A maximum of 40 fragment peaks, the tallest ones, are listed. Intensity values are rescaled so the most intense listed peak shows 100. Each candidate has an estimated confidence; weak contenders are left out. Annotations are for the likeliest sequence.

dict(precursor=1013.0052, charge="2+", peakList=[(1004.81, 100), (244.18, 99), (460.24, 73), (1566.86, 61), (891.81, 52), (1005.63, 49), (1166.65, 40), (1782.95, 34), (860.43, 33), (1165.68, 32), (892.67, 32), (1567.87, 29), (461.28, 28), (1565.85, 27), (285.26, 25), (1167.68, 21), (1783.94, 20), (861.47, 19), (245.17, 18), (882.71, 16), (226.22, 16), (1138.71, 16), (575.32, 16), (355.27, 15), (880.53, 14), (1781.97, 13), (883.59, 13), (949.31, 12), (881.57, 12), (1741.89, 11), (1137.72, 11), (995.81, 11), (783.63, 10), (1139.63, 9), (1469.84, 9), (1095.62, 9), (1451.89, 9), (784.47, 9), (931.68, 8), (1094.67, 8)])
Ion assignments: 226.22: y2-H2O, 244.18: y2, 285.26: b2, 355.27: y3-H2O, 460.24: y4, 575.32: y5, 783.63: b15²⁺, 860.43: y8, 891.81: b17²⁺, 931.68: y9 or b18-NH3²⁺, 1094.67: b10, 1165.68: b11, 1565.85: b15, 1781.97: b17
Interpretation: RKPPTANNSQAPSTN[Deamidated]SEPK 90%
Mods: deamidation on N15; Chemical formula: C83H137N27O32; Theoretical neutral mass: 2023.9923 Da; Precursor mass error: +1.8 ppm; Bonds covered: 6 of 18; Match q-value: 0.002; Protein match: Serine/threonine-protein kinase tousled-like 1 (TLK1, Q9UKI8); Protein positions: 349-367; Taxon: Homo sapiens

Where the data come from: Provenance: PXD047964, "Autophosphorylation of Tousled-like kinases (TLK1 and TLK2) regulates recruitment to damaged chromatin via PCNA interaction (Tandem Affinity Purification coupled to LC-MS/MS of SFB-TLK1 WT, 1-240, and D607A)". This sample is of Homo sapiens origin. The sample: strain: HEK293T; material: cells; treatment: tandem affinity purification with SFB-TLK1 bait; extract: streptavidin and S-protein affinity purified complexes. Peptides were generated by digestion with trypsin. Spectrometer: Orbitrap Fusion Lumos. The fragment scans are low resolution (about ±0.5 m/z).